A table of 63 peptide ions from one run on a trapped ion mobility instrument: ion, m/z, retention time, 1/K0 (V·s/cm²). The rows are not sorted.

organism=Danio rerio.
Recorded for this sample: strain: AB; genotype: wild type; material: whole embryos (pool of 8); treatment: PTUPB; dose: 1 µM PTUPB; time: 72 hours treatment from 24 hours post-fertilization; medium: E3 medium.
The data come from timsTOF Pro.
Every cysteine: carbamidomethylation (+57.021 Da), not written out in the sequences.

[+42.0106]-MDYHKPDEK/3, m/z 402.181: 21.7 min, 1/K0 0.694
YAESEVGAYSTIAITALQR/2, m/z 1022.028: 66.3 min, 1/K0 1.308
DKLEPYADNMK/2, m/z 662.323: 26.4 min, 1/K0 0.944
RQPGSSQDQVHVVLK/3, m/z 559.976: 25.4 min, 1/K0 0.801
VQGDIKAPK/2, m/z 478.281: 19.5 min, 1/K0 0.820
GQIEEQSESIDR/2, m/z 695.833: 23.5 min, 1/K0 0.941
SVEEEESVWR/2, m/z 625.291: 51.9 min, 1/K0 0.860
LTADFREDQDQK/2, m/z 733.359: 24.5 min, 1/K0 0.976
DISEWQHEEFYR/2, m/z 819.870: 64.2 min, 1/K0 1.037
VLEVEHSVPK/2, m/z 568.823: 26.1 min, 1/K0 0.899
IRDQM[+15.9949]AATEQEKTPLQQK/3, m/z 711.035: 22.2 min, 1/K0 0.902
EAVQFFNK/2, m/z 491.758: 33.5 min, 1/K0 0.783
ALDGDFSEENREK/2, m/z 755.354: 24.5 min, 1/K0 0.999
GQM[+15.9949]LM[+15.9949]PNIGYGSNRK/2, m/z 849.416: 27.4 min, 1/K0 1.027
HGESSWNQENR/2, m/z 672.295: 18.4 min, 1/K0 0.885
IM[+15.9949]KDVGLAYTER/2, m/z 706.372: 27.5 min, 1/K0 0.982
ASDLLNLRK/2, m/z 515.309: 29.9 min, 1/K0 0.843
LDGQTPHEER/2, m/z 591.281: 17.5 min, 1/K0 0.852
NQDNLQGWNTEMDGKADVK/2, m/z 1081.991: 60.1 min, 1/K0 1.146
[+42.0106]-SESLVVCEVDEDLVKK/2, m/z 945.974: 63.0 min, 1/K0 1.174
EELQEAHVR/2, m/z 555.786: 20.8 min, 1/K0 0.850
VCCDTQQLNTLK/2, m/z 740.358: 42.0 min, 1/K0 1.005
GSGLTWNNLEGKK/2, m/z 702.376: 33.1 min, 1/K0 0.955
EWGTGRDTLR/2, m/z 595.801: 63.5 min, 1/K0 0.886
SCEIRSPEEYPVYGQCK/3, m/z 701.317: 59.7 min, 1/K0 0.835
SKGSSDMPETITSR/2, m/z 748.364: 24.4 min, 1/K0 0.965
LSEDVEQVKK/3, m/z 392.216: 21.7 min, 1/K0 0.685
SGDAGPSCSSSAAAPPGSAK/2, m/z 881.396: 20.5 min, 1/K0 1.033
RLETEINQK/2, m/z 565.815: 20.8 min, 1/K0 0.854
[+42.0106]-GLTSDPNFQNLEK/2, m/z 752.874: 44.2 min, 1/K0 0.981
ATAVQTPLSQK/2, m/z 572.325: 26.4 min, 1/K0 0.860
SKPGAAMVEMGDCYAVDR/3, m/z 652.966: 64.4 min, 1/K0 0.827
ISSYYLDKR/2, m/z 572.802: 62.5 min, 1/K0 0.883
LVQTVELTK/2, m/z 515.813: 30.2 min, 1/K0 0.821
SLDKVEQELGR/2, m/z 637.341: 62.4 min, 1/K0 0.937
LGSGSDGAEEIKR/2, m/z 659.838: 21.1 min, 1/K0 0.923
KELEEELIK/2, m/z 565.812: 29.8 min, 1/K0 0.871
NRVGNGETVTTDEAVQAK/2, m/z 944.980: 23.4 min, 1/K0 1.091
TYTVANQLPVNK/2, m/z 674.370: 49.4 min, 1/K0 0.959
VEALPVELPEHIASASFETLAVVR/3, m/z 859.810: 68.3 min, 1/K0 1.077
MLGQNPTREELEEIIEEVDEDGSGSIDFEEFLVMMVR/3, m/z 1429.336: 68.8 min, 1/K0 1.159
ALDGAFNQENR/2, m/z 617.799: 26.9 min, 1/K0 0.880
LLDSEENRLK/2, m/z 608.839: 25.5 min, 1/K0 0.921
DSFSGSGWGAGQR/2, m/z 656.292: 29.4 min, 1/K0 0.887
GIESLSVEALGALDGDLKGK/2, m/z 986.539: 68.1 min, 1/K0 1.257
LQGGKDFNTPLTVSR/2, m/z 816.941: 64.5 min, 1/K0 1.031
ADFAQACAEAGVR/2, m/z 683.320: 44.6 min, 1/K0 0.913
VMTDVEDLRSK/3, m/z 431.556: 27.5 min, 1/K0 0.741
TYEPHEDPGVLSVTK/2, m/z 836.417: 62.8 min, 1/K0 1.044
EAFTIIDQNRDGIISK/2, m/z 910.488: 67.7 min, 1/K0 1.113
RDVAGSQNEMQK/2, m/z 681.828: 17.6 min, 1/K0 0.893
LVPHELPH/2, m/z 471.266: 26.6 min, 1/K0 0.811
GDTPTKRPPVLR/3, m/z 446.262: 22.4 min, 1/K0 0.709
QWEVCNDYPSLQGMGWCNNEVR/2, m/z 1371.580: 63.2 min, 1/K0 1.260
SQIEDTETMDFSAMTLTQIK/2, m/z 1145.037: 66.3 min, 1/K0 1.215
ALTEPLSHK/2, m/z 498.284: 23.5 min, 1/K0 0.806
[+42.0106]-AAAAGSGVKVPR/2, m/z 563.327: 27.4 min, 1/K0 0.898
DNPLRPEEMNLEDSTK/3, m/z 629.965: 59.7 min, 1/K0 0.876
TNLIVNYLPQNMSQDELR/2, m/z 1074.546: 66.2 min, 1/K0 1.166
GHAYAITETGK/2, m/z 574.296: 21.7 min, 1/K0 0.861
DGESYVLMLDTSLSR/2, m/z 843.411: 66.3 min, 1/K0 1.051
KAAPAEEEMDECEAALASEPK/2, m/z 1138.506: 59.6 min, 1/K0 1.184
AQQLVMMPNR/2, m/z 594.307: 54.5 min, 1/K0 0.854